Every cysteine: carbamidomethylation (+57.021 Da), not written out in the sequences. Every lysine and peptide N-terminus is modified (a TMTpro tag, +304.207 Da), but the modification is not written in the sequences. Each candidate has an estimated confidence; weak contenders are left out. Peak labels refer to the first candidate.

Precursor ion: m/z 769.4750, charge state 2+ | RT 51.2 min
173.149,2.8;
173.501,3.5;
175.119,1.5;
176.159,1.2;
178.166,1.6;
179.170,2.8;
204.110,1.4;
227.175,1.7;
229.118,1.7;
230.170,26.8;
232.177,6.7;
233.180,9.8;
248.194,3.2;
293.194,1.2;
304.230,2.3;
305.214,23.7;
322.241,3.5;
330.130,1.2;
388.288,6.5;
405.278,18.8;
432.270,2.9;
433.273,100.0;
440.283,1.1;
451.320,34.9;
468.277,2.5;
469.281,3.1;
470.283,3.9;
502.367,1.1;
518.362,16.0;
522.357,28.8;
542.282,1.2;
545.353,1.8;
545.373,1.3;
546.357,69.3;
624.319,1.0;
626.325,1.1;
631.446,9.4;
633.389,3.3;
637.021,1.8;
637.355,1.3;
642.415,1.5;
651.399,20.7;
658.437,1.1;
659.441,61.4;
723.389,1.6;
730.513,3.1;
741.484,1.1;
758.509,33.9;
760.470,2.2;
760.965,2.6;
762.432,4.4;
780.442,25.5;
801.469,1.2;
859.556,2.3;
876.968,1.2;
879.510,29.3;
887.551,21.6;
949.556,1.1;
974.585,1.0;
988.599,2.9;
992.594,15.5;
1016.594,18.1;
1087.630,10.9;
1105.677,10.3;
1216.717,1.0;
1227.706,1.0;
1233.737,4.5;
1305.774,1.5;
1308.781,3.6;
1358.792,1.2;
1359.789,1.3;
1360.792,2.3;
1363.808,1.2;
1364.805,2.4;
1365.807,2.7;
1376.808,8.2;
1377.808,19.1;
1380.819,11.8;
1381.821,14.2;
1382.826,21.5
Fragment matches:
451.320: y1 +K
522.357: y2 +A
651.399: y3 +E
780.442: y4 +E
879.510: y5 +V
992.594: y6 +I
1105.677: y7 +I
433.273: b1 +Q
546.357: b2 +I
659.441: b3 +I
758.509: b4 +V
887.551: b5 +E
1016.594: b6 +E
1087.630: b7 +A
633.389: y3-H2O
762.432: y4-H2O
974.585: y6-H2O
642.415: b3-NH3
741.484: b4-NH3
405.278: a1
518.362: a2
631.446: a3
730.513: a4
859.556: a5
988.599: a6
760.470: parent-H2O 2+
760.965: parent-NH3 2+
227.175: internal II
229.118: internal VE
330.130: internal EEA
305.214: intact tag
Putative peptide: QIIVEEAK
Reliability: 99%
Modifications: only the fixed ones | Molecular formula: C57[13C]14H122N12[15N]4O20 | Precursor error: -1.2 ppm | Intensity explained: 74% | Species: Rattus norvegicus | Measured neutral mass: 1536.935 Da

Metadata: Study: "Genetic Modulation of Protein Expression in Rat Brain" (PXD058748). Sample: Rattus norvegicus. The sample: material: whole brain. Proteins were subjected to digestion with trypsin. Recorded with HCD fragmentation (instrument: Orbitrap Fusion).